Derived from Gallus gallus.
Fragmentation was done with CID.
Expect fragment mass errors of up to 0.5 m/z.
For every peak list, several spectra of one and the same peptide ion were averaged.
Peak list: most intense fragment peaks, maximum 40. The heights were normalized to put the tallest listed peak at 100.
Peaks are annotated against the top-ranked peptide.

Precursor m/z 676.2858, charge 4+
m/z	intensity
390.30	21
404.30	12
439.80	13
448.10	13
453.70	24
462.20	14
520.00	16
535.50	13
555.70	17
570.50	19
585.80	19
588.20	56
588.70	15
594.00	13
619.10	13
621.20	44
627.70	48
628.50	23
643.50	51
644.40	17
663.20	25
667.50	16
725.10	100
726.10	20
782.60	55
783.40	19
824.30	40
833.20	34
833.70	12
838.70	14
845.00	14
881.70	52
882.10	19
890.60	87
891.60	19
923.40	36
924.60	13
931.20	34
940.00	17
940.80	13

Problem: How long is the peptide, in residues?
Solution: It has 22 residues.

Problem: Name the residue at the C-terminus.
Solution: Residue: arginine (R).

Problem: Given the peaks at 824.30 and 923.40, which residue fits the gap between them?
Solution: The distance between the peaks is 99.10, which fits the residue mass of valine (V), 99.07.

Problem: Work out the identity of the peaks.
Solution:
* 535.50 = y8 2+
* 585.80 = y9 2+
* 643.50 = y10 2+
* 782.60 = y12 2+
* 833.20 = y13 2+
* 555.70 = y13 3+
* 890.60 = y14 2+
* 940.00 = y15 2+
* 824.30 = b7
* 923.40 = b8
* 462.20 = b8 2+
* 520.00 = b9 2+
* 570.50 = b10 2+
* 627.70 = b11 2+
* 725.10 = y11 2+ or b6
* 924.60 = b8 isotope

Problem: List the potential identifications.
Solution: GNDDHWVVDTDYDTYALHYSC[+57.0215]R - 99%

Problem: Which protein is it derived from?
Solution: Retinol-binding protein 4 (RBP4, P41263), residues 121 to 142.

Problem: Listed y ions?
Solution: y8, y9, y10, y12, y13, y14 and y15.

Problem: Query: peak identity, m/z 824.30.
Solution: At m/z 824.30: b7, corresponding to the first 7 residues (GNDDHWV), charge 1+.